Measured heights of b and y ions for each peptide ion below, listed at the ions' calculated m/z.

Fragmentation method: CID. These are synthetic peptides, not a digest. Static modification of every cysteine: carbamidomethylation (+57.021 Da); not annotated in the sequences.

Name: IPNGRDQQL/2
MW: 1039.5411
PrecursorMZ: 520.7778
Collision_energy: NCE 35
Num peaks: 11
211.144 2 b2
388.219 2 y3
415.709 2 y7^2+
455.230 25 b8^2+
464.236 100 y8^2+
503.246 3 y4
653.337 4 b6
716.369 3 y6
781.395 3 b7
830.411 10 y7
927.464 4 y8

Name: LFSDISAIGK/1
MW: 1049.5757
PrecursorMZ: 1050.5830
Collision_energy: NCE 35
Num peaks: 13
317.218 5 y3
388.255 12 y4
463.219 21 b4
475.287 45 y5
576.303 24 b5
588.372 48 y6
663.335 5 b6
703.398 13 y7
734.372 100 b7
790.430 22 y8
847.456 50 b8
904.477 23 b9
937.499 7 y9

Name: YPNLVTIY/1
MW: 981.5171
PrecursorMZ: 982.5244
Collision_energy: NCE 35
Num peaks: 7
375.166 5 b3
396.213 9 y3
488.250 17 b4
587.319 57 b5
688.366 32 b6
801.451 100 b7
819.461 5 y7

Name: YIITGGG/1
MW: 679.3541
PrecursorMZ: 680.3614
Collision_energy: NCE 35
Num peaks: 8
277.155 39 b2
291.130 77 y4
390.239 36 b3
404.214 90 y5
491.286 97 b4
517.298 2 y6
548.308 100 b5
605.329 97 b6

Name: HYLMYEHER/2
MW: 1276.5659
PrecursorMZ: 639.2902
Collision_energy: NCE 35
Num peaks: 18
273.131 14 b4^2+
301.130 41 b2
304.162 3 y2
414.214 6 b3
432.687 4 y6^2+
441.220 10 y3
489.229 2 y7^2+
545.254 9 b4
552.234 3 b8^2+
570.263 24 y4
708.317 4 b5
733.326 19 y5
837.360 9 b6
864.367 36 y6
974.419 2 b7
977.451 100 y7
1103.462 6 b8
1140.514 22 y8

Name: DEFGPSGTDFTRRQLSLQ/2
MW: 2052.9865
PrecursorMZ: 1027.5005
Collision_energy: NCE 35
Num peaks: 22
574.830 28 y9^2+
588.335 1 y5
632.344 3 y10^2+
682.868 2 y11^2+
690.273 1 b7
711.378 5 y12^2+
733.837 2 b13^2+
744.436 8 y6
791.321 3 b8
797.866 5 b14^2+
803.421 4 y14^2+
831.932 18 y15^2+
854.408 5 b15^2+
897.924 22 b16^2+
900.537 2 y7
905.466 95 y16^2+
906.348 22 b9
954.466 26 b17^2+
969.987 100 y17^2+
1001.585 5 y8
1148.653 32 y9
1310.565 3 b12

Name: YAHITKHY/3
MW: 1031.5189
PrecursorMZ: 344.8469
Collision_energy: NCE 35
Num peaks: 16
182.081 15 y1
235.108 6 b2
274.645 2 y4^2+
319.140 7 y2
331.187 8 y5^2+
357.700 1 b6^2+
372.167 6 b3
399.716 43 y6^2+
426.230 19 b7^2+
435.235 100 y7^2+
447.235 2 y3
485.251 1 b4
548.283 4 y4
586.298 1 b5
661.367 3 y5
714.393 2 b6

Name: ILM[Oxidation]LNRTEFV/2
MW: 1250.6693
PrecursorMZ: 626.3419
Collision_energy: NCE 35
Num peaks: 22
227.175 5 b2
265.155 31 y2
374.211 11 b3
379.223 1 b6^2+
394.197 2 y3
429.747 3 b7^2+
439.740 1 y7^2+
487.295 6 b4
494.268 21 b8^2+
495.245 11 y4
513.258 16 y8^2+
567.802 100 b9^2+
569.800 12 y9^2+
601.338 5 b5
651.346 7 y5
757.439 16 b6
765.389 16 y6
858.487 13 b7
878.473 24 y7
987.529 88 b8
1025.508 24 y8
1134.598 7 b9

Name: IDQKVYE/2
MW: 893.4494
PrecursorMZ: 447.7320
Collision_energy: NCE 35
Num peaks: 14
148.060 21 y1
229.118 50 b2
311.124 44 y2
333.676 4 y5^2+
357.177 9 b3
374.205 7 b6^2+
391.190 3 y6^2+
410.192 4 y3
485.272 11 b4
538.287 19 y4
584.340 32 b5
666.346 100 y5
747.404 54 b6
781.373 50 y6

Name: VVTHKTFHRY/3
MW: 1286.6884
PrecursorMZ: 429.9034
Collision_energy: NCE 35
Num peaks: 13
199.144 11 b2
311.658 1 y4^2+
362.182 2 y5^2+
407.235 2 b7^2+
475.241 3 y3
494.759 9 y7^2+
545.283 100 y8^2+
553.815 1 b9^2+
565.346 2 b5
594.817 12 y9^2+
622.310 2 y4
723.357 3 y5
851.452 2 y6

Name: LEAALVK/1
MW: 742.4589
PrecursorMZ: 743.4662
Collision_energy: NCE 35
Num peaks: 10
243.134 9 b2
246.181 10 y2
314.171 30 b3
359.265 18 y3
385.208 41 b4
430.302 13 y4
498.292 66 b5
501.340 100 y5
597.361 55 b6
630.382 12 y6

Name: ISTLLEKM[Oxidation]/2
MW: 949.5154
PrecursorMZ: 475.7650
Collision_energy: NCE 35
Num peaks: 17
166.053 52 y1
201.123 28 b2
294.148 21 y2
302.171 10 b3
325.183 7 y5^2+
375.707 24 y6^2+
393.242 14 b7^2+
415.255 28 b4
419.223 10 y7^2+
423.191 55 y3
528.339 14 b5
536.275 100 y4
649.359 45 y5
657.382 14 b6
750.407 79 y6
785.477 48 b7
837.439 28 y7

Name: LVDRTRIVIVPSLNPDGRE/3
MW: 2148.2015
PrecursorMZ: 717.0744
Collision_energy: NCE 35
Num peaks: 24
361.183 24 y3
371.222 2 b6^2+
427.764 1 b7^2+
477.298 7 b8^2+
492.741 3 y9^2+
533.840 10 b9^2+
573.263 5 y5
583.374 7 b10^2+
675.417 3 b12^2+
687.306 4 y6
704.893 4 y13^2+
731.959 8 b13^2+
788.980 15 b14^2+
800.390 2 y7
833.468 2 y15^2+
837.507 4 b15^2+
887.422 4 y8
895.020 100 b16^2+
923.531 3 b17^2+
953.589 1 b8
984.474 20 y9
1001.581 1 b18^2+
1083.543 2 y10
1165.742 1 b10